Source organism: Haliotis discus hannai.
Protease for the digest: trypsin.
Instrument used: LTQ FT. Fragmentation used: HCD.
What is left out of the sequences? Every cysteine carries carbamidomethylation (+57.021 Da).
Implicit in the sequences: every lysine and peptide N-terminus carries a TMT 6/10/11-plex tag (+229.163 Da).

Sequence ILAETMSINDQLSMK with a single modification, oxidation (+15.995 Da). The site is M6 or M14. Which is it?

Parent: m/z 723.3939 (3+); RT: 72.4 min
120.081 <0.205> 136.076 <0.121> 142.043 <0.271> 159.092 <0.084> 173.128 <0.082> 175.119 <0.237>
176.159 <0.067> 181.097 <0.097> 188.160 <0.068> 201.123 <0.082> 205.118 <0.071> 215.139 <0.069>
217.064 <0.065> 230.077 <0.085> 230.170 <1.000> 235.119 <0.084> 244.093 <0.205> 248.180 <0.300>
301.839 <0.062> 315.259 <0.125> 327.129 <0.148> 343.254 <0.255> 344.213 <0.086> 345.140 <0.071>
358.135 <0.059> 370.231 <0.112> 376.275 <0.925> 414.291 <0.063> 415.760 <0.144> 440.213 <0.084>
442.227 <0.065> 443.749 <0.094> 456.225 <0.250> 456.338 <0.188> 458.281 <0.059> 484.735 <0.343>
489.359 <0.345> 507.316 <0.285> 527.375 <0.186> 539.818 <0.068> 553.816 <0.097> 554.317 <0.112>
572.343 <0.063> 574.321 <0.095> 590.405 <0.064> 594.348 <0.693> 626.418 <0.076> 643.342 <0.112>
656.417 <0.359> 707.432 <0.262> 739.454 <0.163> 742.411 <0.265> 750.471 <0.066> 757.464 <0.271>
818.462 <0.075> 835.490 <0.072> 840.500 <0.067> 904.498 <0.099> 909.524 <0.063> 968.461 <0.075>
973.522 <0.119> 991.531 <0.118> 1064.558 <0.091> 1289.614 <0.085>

The peptide is ILAETM[+15.9949]SINDQLSMK; the site is M6. The signal assigned to y2+ at 507.316, y3+ at 594.348 and y4+ at 707.432 is compatible with M6 and not with M14.

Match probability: 99%
Peaks accounted for: 230.170 whole tag | 315.259 a1+ | 343.254 b1+ | 358.135 internal-NDQ | 376.275 y1+ | 456.338 b2+ | 507.316 y2+ | 527.375 b3+ | 594.348 y3+ | 656.417 b4+ | 707.432 y4+ | 739.454 b5-H2O+ | 757.464 b5+ | 818.462 y5-NH3+ | 835.490 y5+ | 840.500 b6-CH4SO+ | 904.498 b6+ | 973.522 b7-H2O+ | 991.531 b7+ | 1064.558 y7+